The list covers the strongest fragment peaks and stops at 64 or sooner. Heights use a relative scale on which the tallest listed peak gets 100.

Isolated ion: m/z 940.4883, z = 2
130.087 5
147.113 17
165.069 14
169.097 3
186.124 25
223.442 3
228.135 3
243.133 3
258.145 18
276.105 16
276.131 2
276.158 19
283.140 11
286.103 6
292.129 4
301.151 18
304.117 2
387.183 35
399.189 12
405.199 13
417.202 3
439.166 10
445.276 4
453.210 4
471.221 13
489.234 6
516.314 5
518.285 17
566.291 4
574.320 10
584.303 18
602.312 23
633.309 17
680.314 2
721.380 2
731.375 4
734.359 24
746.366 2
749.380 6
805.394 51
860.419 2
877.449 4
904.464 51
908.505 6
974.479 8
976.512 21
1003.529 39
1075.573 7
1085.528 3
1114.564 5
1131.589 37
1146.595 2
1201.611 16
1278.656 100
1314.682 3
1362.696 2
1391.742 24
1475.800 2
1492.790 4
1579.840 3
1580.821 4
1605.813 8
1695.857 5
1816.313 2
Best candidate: GKDSTIFQVVATDIEEK, probability 99%
Formula: C82H134N20O30
Theoretical neutral mass: 1878.9575 Da
Precursor mass error: +2.4 ppm
Backbone bonds with an ion: 15 of 16
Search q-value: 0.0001
Protein match: Nascent polypeptide-associated complex protein (nac, A0A060HKS4)
Protein positions: 49-65
Species: Nitrososphaera viennensis
Peak assignments:
mz,ion
130.087,y1-NH3
147.113,y1
169.097,b2-NH3
186.124,b2
228.135,internal-QV
243.133,internal-IE
258.145,y2-H2O
276.158,y2
283.140,b3-H2O
286.103,internal-DST-H2O
301.151,b3
304.117,internal-DST
387.183,y3-H2O
405.199,y3
471.221,b5-H2O
489.234,b5
518.285,y4
566.291,y10^2+
574.320,a6
584.303,b6-H2O
602.312,b6
633.309,y5
731.375,b7-H2O
734.359,y6
749.380,b7
805.394,y7
860.419,b8-NH3
877.449,b8
904.464,y8
976.512,b9
1003.529,y9
1075.573,b10
1114.564,y10-NH3
1131.589,y10
1278.656,y11
1362.696,b13
1391.742,y12
1475.800,b14
1492.790,y13
1579.840,y14

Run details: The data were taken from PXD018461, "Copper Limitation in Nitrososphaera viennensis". Biological source: Nitrososphaera viennensis EN76. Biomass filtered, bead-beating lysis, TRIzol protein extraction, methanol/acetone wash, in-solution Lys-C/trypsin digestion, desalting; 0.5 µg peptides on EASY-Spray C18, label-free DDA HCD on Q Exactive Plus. The proteins were cleaved with trypsin. Mass spectrometer used: Q Exactive Plus. Peaks come from MaxQuant's processed lists, in which most multiply charged fragments are given as 1+.